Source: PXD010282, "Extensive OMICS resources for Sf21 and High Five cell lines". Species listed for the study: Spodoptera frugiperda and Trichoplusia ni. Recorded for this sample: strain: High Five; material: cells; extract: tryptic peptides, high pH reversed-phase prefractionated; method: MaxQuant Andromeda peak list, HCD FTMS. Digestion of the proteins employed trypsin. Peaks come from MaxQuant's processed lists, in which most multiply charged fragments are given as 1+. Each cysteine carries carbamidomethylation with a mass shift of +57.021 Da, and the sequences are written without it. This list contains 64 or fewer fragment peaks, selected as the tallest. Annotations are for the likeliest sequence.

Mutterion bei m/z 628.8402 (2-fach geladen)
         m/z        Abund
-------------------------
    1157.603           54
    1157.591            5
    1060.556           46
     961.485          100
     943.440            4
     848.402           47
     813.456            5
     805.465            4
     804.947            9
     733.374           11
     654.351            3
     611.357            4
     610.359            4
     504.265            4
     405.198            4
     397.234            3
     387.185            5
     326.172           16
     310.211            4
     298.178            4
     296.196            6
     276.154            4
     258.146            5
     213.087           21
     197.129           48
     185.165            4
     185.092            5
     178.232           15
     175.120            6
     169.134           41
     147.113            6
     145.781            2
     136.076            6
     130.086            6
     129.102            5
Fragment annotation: 147.113: y1 | 276.154: y2 | 405.198: y3 | 504.265: y4 | 733.374: y6 | 848.402: y7 | 961.485: y8 | 1060.556: y9 | 1157.603: y10 | 197.129: b2 | 296.196: b3 | 129.102: y1-H2O | 130.086: y1-NH3 | 258.146: y2-H2O | 387.185: y3-H2O | 169.134: a2 | 310.211: internal PVI
Top hit: VPVIDTQVEEK [very high]
Modifications: none; Elemental formula: C55H93N13O20; Theoretical neutral mass: 1255.6660 Da; Error: -0.1 ppm; Backbone bonds with an ion: 9 of 10; Measured neutral mass: 1255.666 Da